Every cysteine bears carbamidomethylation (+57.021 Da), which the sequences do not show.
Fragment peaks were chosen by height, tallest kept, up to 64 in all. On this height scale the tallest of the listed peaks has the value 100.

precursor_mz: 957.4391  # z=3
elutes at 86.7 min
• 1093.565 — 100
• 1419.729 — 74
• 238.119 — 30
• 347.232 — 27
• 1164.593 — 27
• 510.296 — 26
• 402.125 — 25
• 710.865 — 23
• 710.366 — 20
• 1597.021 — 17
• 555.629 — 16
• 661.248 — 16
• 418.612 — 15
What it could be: {"DGNDLYSTADGNDLPSAAGNNQVAYSLK": "60%"}
Peak assignments: 347.23 -> y3; 402.13 -> b4; 510.30 -> y4; 661.25 -> b6-17; 710.37 -> y14^2+; 710.87 -> y14^2+ isotope; 1093.57 -> y10; 1164.59 -> y11; 1419.73 -> y14

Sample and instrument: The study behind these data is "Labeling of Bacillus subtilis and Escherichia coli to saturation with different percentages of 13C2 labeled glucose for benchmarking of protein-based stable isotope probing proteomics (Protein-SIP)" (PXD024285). The study's record names Escherichia coli and Bacillus subtilis subsp. subtilis 6051-HGW. Experimental condition: strain: ATCC 6051; material: cells; medium: Bacillus minimal medium with glucose; treatment: glucose-2-13C labeling; dose: 0% 13C2 glucose (natural abundance). The proteins had been digested by trypsin. Precursors were fragmented using HCD; instrument: Q Exactive Plus.